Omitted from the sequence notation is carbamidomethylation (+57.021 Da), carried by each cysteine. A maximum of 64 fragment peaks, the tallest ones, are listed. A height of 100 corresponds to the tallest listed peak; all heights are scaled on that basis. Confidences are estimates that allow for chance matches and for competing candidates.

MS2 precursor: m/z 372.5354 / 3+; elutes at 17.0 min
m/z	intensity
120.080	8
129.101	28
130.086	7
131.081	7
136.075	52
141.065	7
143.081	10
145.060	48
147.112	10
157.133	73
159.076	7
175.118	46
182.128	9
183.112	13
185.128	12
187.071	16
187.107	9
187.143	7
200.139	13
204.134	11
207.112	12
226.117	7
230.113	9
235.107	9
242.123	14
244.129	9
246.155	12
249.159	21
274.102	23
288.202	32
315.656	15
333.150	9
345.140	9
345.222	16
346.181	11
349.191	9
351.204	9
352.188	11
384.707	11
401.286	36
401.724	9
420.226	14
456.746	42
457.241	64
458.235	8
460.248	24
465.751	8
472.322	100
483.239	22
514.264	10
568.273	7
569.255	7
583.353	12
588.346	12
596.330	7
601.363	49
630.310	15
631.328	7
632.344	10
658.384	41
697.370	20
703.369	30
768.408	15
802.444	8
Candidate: LYAATLHNGR
Estimated confidence: near certain, 99%
Runners-up: n/a
Mods: none
Chemical formula: C49H78N16O14
Calculated monoisotopic mass: 1114.5883 Da
Matched intensity: 19%
Backbone bonds with an ion: 6 of 9
From protein: ubiquitinyl hydrolase 1 (usp-50, G5EBW2)
Position in protein: 755-764
Protein's organism: Caenorhabditis elegans
Precursor neutral mass: 1114.584 Da
Stretches of unproven order: L1-Y2, T5-L6, N8-G9
Peak assignments:
120.080	8	unknown
129.101	28	unknown
130.086	7	unknown
131.081	7	unknown
136.075	52	Y immonium
141.065	7	unknown
143.081	10	unknown
145.060	48	unknown
147.112	10	unknown
157.133	73	unknown
159.076	7	unknown
175.118	46	y1
182.128	9	unknown
183.112	13	unknown
185.128	12	unknown
187.071	16	unknown
187.107	9	unknown
187.143	7	unknown
200.139	13	unknown
204.134	11	unknown
207.112	12	unknown
226.117	7	unknown
230.113	9	unknown
235.107	9	unknown
242.123	14	y4^2
244.129	9	unknown
246.155	12	unknown
249.159	21	a2
274.102	23	unknown
288.202	32	unknown
315.656	15	unknown
333.150	9	unknown
345.140	9	unknown
345.222	16	unknown
346.181	11	y3
349.191	9	y6^2
351.204	9	unknown
352.188	11	unknown
384.707	11	y7^2
401.286	36	unknown
401.724	9	unknown
420.226	14	y8^2
456.746	42	unknown
457.241	64	unknown
458.235	8	unknown
460.248	24	unknown
465.751	8	unknown
472.322	100	unknown
483.239	22	y4
514.264	10	unknown
568.273	7	unknown
569.255	7	unknown
583.353	12	unknown
588.346	12	unknown
596.330	7	unknown
601.363	49	unknown
630.310	15	unknown
631.328	7	unknown
632.344	10	unknown
658.384	41	unknown
697.370	20	y6
703.369	30	unknown
768.408	15	y7
802.444	8	unknown

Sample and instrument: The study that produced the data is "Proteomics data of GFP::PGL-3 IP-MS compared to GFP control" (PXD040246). Taxon: Caenorhabditis elegans. Experimental condition: material: embryos; treatment: heat stress (26 °C); extract: GFP-Trap immunoprecipitation. Proteolytic enzyme: trypsin. Precursors were fragmented using HCD; instrument: Orbitrap Exploris 480.